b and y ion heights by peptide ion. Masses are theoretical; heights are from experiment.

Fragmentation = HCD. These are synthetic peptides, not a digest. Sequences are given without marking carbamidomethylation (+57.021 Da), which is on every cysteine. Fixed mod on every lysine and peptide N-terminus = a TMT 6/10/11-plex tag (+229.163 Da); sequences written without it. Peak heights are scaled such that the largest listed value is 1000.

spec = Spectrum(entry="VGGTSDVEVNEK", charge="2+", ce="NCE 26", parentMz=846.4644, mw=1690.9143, data={
    329.24: (760, "b1"),
    376.28: (620, "y1"),
    386.26: (170, "b2"),
    443.28: (110, "b3"),
    505.32: (180, "y2"),
    544.33: (170, "b4"),
    619.36: (350, "y3"),
    631.36: (100, "b5"),
    682.35: (20, "y11 2+"),
    718.43: (350, "y4"),
    746.39: (1000, "b6"),
    946.54: (630, "y6"),
    974.50: (280, "b8"),
    1061.57: (80, "y7"),
    1073.57: (160, "b9"),
    1148.60: (100, "y8"),
    1187.61: (80, "b10"),
    1249.65: (50, "y9"),
    1306.67: (60, "y10"),
    1316.65: (210, "b11"),
    1363.69: (400, "y11")
})

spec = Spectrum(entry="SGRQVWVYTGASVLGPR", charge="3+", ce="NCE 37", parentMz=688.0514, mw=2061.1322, data={
    175.12: (1000, "y1"),
    265.67: (430, "b3 2+"),
    272.17: (220, "y2"),
    317.20: (500, "b1"),
    329.19: (310, "y3"),
    329.70: (300, "b4 2+"),
    374.22: (40, "b2"),
    379.23: (320, "b5 2+"),
    442.28: (300, "y4"),
    472.27: (920, "b6 2+"),
    521.80: (580, "b7 2+"),
    530.32: (230, "b3"),
    541.35: (120, "y5"),
    603.34: (420, "b8 2+"),
    628.38: (320, "y6"),
    653.86: (240, "b9 2+"),
    658.38: (90, "b4"),
    682.37: (750, "b10 2+"),
    699.41: (240, "y7"),
    717.89: (480, "b11 2+"),
    756.44: (850, "y8"),
    757.45: (540, "b5"),
    761.40: (620, "b12 2+"),
    810.94: (100, "b13 2+"),
    857.48: (830, "y9"),
    867.48: (60, "b14 2+"),
    895.99: (80, "b15 2+"),
    943.53: (110, "b6"),
    944.52: (280, "b16 2+"),
    1020.55: (860, "y10"),
    1042.60: (120, "b7"),
    1119.62: (280, "y11"),
    1305.69: (140, "y12"),
    1306.71: (150, "b9")
})

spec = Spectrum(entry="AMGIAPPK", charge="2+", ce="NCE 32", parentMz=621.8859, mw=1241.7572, data={
    301.21: (260, "b1"),
    376.28: (170, "y1"),
    432.25: (210, "b2"),
    473.33: (130, "y2"),
    489.27: (190, "b3"),
    570.38: (1000, "y3"),
    602.35: (410, "b4"),
    641.42: (410, "y4"),
    673.39: (750, "b5"),
    754.50: (30, "y5"),
    811.52: (140, "y6"),
    942.56: (130, "y7")
})

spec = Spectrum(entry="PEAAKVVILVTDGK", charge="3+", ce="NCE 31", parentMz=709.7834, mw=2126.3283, data={
    376.28: (286, "y1"),
    433.30: (667, "y2"),
    456.27: (71, "b2"),
    478.30: (119, "b5 2+"),
    527.84: (357, "b6 2+"),
    548.32: (190, "y3"),
    577.37: (714, "b7 2+"),
    598.34: (48, "b4"),
    633.91: (881, "b8 2+"),
    649.37: (571, "y4"),
    690.45: (1000, "b9 2+"),
    739.99: (667, "b10 2+"),
    748.44: (381, "y5"),
    790.51: (238, "b11 2+"),
    836.54: (95, "y12 2+"),
    848.03: (643, "b12 2+"),
    861.52: (357, "y6"),
    876.54: (48, "b13 2+"),
    901.06: (48, "y13 2+"),
    974.61: (214, "y7"),
    1073.68: (119, "y8"),
    1172.75: (71, "y9")
})

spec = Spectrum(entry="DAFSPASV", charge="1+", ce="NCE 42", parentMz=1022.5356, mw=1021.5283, data={
    205.12: (40, "y2"),
    345.20: (1000, "b1"),
    373.21: (20, "y4"),
    416.23: (700, "b2"),
    563.30: (280, "b3"),
    650.33: (100, "b4"),
    747.39: (10, "b5")
})

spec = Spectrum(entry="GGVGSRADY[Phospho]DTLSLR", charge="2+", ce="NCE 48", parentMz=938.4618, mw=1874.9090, data={
    175.12: (1000, "y1"),
    287.19: (220, "b1"),
    288.20: (190, "y2"),
    344.21: (360, "b2"),
    375.24: (160, "y3"),
    443.28: (310, "b3"),
    465.25: (200, "b8 2+"),
    488.32: (110, "y4"),
    500.30: (190, "b4"),
    587.34: (120, "b5"),
    589.37: (460, "y5"),
    644.28: (100, "b10 2+"),
    704.39: (30, "y6"),
    743.44: (60, "b6"),
    814.47: (50, "b7"),
    929.50: (130, "b8"),
    947.42: (80, "y7")
})

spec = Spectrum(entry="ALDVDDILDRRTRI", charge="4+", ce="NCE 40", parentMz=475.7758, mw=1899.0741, data={
    234.49: (470, "y5 3+"),
    273.18: (10, "y4 2+"),
    288.20: (20, "y2"),
    301.21: (320, "b1"),
    310.53: (100, "y7 3+"),
    348.22: (160, "y8 3+"),
    351.23: (110, "y5 2+"),
    386.56: (80, "y9 3+"),
    389.25: (30, "y3"),
    408.74: (20, "y6 2+"),
    414.29: (300, "b2"),
    424.91: (10, "y10 3+"),
    457.93: (30, "y11 3+"),
    465.29: (40, "y7 2+"),
    521.83: (20, "y8 2+"),
    529.32: (1000, "b3"),
    579.34: (20, "y9 2+"),
    636.85: (10, "y10 2+"),
    678.37: (20, "b10 2+"),
    743.41: (70, "b5"),
    858.44: (80, "b6"),
    1199.64: (10, "b9")
})

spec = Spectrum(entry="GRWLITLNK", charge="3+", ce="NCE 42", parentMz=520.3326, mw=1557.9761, data={
    222.15: (470, "b2 2+"),
    287.19: (60, "b1"),
    302.21: (10, "y3 2+"),
    315.19: (200, "b3 2+"),
    371.73: (310, "b4 2+"),
    376.28: (570, "y1"),
    428.27: (150, "b5 2+"),
    443.29: (180, "b2"),
    478.80: (240, "b6 2+"),
    490.32: (1000, "y2"),
    535.34: (110, "b7 2+"),
    592.36: (130, "b8 2+"),
    603.40: (500, "y3"),
    629.37: (60, "b3"),
    704.45: (640, "y4"),
    742.46: (120, "b4"),
    817.53: (170, "y5"),
    855.54: (70, "b5"),
    930.62: (60, "y6"),
    956.59: (70, "b6"),
    1069.67: (30, "b7"),
    1116.70: (20, "y7"),
    1183.71: (40, "b8")
})

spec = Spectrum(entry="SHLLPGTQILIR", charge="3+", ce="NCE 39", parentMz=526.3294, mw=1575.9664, data={
    175.12: (110, "y1"),
    227.63: (130, "b2 2+"),
    284.18: (130, "b3 2+"),
    288.20: (30, "y2"),
    317.20: (90, "b1"),
    340.72: (20, "b4 2+"),
    401.29: (80, "y3"),
    449.28: (130, "y8 2+"),
    454.26: (1000, "b2"),
    514.37: (90, "y4"),
    567.35: (480, "b3"),
    642.43: (70, "y5"),
    680.43: (140, "b4"),
    743.48: (70, "y6"),
    800.50: (210, "y7"),
    897.55: (450, "y8"),
    1010.64: (10, "y9")
})

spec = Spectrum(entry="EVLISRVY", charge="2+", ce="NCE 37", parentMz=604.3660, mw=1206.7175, data={
    182.08: (300, "y1"),
    281.15: (80, "y2"),
    359.21: (410, "b1"),
    437.25: (50, "y3"),
    458.28: (500, "b2"),
    464.29: (550, "b6 2+"),
    513.83: (140, "b7 2+"),
    524.28: (90, "y4"),
    571.37: (1000, "b3"),
    637.37: (120, "y5"),
    684.45: (570, "b4"),
    750.45: (200, "y6"),
    771.48: (250, "b5"),
    849.52: (370, "y7")
})

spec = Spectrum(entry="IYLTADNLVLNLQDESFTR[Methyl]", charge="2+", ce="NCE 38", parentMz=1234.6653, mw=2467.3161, data={
    189.13: (270, "y1"),
    290.18: (50, "y2"),
    343.25: (1000, "b1"),
    437.25: (30, "y3"),
    506.32: (870, "b2"),
    524.28: (220, "y4"),
    619.40: (530, "b3"),
    653.33: (590, "y5"),
    720.45: (320, "b4"),
    768.35: (70, "y6"),
    791.49: (120, "b5"),
    896.41: (50, "y7"),
    906.51: (400, "b6"),
    1009.49: (70, "y8"),
    1020.56: (320, "b7"),
    1123.54: (120, "y9"),
    1133.64: (240, "b8"),
    1232.71: (190, "b9"),
    1236.62: (170, "y10"),
    1335.69: (120, "y11"),
    1345.79: (80, "b10"),
    1448.77: (30, "y12"),
    1459.84: (30, "b11"),
    1562.82: (180, "y13"),
    1677.84: (70, "y14"),
    1748.88: (80, "y15"),
    1849.93: (90, "y16"),
    1963.01: (40, "y17")
})

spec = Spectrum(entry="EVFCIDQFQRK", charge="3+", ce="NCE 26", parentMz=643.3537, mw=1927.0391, data={
    359.21: (60, "b1"),
    376.28: (50, "y1"),
    458.28: (40, "b2"),
    468.28: (1000, "y5 2+"),
    525.80: (10, "y6 2+"),
    605.35: (30, "b3"),
    662.36: (20, "y8 2+"),
    735.89: (60, "y9 2+"),
    765.38: (40, "b4"),
    776.89: (20, "b10 2+"),
    785.42: (80, "y10 2+"),
    878.46: (30, "b5"),
    993.49: (360, "b6"),
    1121.55: (20, "b7")
})

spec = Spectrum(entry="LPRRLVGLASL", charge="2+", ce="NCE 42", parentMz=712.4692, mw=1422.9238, data={
    132.10: (220, "y1"),
    219.13: (450, "y2"),
    290.17: (50, "y3"),
    343.25: (1000, "b1"),
    433.30: (50, "b5 2+"),
    440.31: (40, "b2"),
    482.83: (70, "b6 2+"),
    511.35: (240, "b7 2+"),
    541.35: (190, "y10 2+"),
    567.89: (230, "b8 2+"),
    596.41: (90, "b3"),
    603.41: (200, "b9 2+"),
    646.92: (280, "b10 2+"),
    828.53: (150, "y8"),
    1081.68: (220, "y10"),
    1134.77: (30, "b8")
})

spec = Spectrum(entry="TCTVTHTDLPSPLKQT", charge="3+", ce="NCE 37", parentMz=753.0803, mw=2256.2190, data={
    120.07: (10, "y1"),
    248.12: (10, "y2"),
    331.22: (30, "b1"),
    408.26: (130, "y5 2+"),
    465.24: (160, "b6 2+"),
    491.25: (60, "b2"),
    500.31: (30, "y7 2+"),
    515.76: (120, "b7 2+"),
    573.28: (1000, "b8 2+"),
    592.30: (220, "b3"),
    605.38: (180, "y3"),
    629.82: (80, "b9 2+"),
    691.36: (340, "b4"),
    718.47: (60, "y4"),
    792.41: (530, "b5"),
    815.52: (370, "y5"),
    902.55: (120, "y6"),
    929.47: (40, "b6"),
    999.60: (420, "y7"),
    1030.52: (20, "b7"),
    1112.69: (40, "y8"),
    1145.55: (70, "b8"),
    1227.71: (30, "y9"),
    1258.63: (20, "b9"),
    1328.76: (20, "y10")
})